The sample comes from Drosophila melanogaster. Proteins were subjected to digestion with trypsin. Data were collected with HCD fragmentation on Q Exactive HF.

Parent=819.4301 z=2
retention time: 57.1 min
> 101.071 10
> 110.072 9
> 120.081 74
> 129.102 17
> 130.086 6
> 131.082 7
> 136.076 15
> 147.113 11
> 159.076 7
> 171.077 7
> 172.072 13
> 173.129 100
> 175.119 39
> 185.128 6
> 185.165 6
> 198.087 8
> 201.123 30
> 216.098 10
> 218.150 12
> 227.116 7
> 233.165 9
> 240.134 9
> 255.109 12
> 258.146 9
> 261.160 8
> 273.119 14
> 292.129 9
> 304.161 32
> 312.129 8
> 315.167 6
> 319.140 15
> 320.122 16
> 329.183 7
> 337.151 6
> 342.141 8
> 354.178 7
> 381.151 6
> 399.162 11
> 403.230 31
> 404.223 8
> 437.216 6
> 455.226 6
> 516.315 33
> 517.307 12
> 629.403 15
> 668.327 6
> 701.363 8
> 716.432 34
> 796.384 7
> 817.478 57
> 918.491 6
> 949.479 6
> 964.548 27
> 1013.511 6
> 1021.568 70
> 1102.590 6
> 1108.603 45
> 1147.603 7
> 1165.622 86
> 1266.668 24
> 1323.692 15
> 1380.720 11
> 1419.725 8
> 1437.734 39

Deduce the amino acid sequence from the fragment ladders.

The precursor appears at m/z 819.4301 with charge 2+; its neutral mass is 1636.846 Da.

y-ion ladder, read starting at the C-terminus, from H2O plus a proton (19.018):
y1 175.119: +156.101 = R
y2 304.161: +129.042 = E
y3 403.230: +99.069 = V
y4 516.315: +113.085 = L/I
y5 629.403: +113.088 = L/I
y6 716.432: +87.029 = S
y7 817.478: +101.046 = T
y8 964.548: +147.070 = F
y9 1021.568: +57.020 = G
y10 1108.603: +87.035 = S
y11 1165.622: +57.019 = G
y12 1266.668: +101.046 = T
y13 1323.692: +57.024 = G
y14 1380.720: +57.028 = G
y15 1437.734: +57.014 = G
Last y ion to MH+: 200.12 = a gap that may be L/I + S, or T + V (this step gives no order)

b series, read from the N-terminus, starting from a proton (1.007):
b2 201.123: +200.116 = a gap that may be L/I + S, or T + V (this step gives no order)
b3 258.146: +57.023 = G
b4 315.167: +57.021 = G

What the steps support is <200.116>GGGTGSGFTSLLVER; they leave the rest open. I and L are not distinguished.

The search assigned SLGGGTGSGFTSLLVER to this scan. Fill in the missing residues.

200.116 Da is SL, whose residues add up to 200.116.
Whole peptide: calculated 1636.842 Da, measured 1636.846.

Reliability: 99%
Peaks accounted for:
imm F: 120.081
internal GT-28: 131.082
internal GT: 159.076
internal GGG: 172.072
a2: 173.129
y1: 175.119
internal GGT-18: 198.087
b2: 201.123
internal GGT: 216.098
b3-18: 240.134
b3: 258.146
internal GGGT: 273.119
internal SGF: 292.129
y2: 304.161
b4: 315.167
b5-18: 354.178
y3: 403.230
b6-18: 455.226
y4: 516.315
y5: 629.403
y6: 716.432
y7: 817.478
y8: 964.548
y9: 1021.568
y10: 1108.603
y11-18: 1147.603
y11: 1165.622
y12: 1266.668
y13: 1323.692
y14: 1380.720
y15-18: 1419.725
y15: 1437.734